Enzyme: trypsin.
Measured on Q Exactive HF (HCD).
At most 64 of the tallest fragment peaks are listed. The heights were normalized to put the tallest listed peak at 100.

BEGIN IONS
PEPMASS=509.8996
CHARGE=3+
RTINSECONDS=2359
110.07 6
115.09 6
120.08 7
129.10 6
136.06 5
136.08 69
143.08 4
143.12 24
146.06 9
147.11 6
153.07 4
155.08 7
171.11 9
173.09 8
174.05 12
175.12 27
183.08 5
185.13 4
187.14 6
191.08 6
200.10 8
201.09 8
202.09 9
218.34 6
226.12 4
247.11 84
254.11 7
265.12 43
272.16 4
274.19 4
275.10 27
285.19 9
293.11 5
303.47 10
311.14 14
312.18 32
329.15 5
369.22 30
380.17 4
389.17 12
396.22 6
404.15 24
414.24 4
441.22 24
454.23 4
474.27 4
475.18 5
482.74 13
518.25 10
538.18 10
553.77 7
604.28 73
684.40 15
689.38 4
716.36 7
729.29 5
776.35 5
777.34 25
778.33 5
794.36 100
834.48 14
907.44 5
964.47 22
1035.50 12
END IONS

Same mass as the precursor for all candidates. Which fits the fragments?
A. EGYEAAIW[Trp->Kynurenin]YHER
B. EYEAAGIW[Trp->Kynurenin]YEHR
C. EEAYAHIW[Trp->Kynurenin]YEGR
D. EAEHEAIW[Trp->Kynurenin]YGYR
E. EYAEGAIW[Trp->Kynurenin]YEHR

B fits best. The b and y ion matches total 6 for A, 13 for B, 5 for C, 2 for D and 10 for E.

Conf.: 0.90
Peak annotations:
m/z 175.12: y1
m/z 312.18: y2
m/z 441.22: y3
m/z 604.28: y4
m/z 794.36: y5
m/z 907.44: y6
m/z 454.23: y6++
m/z 964.47: y7
m/z 482.74: y7++
m/z 1035.50: y8
m/z 518.25: y8++
m/z 553.77: y9++
m/z 293.11: b2
m/z 776.35: y5-H2O
m/z 777.34: y5-NH3
m/z 389.17: y5-NH3++
m/z 275.10: b2-H2O
m/z 404.15: b3-H2O
m/z 475.18: b4-H2O
m/z 265.12: a2
m/z 115.09: int. AA-CO
m/z 143.08: int. AA
m/z 143.12: int. GI-CO
m/z 171.11: int. GI
m/z 173.09: int. EA-CO
m/z 183.08: int. EA-H2O
m/z 200.10: int. AAG
m/z 201.09: int. EA
m/z 329.15: int. EAAG
m/z 110.07: H immonium
m/z 136.08: Y immonium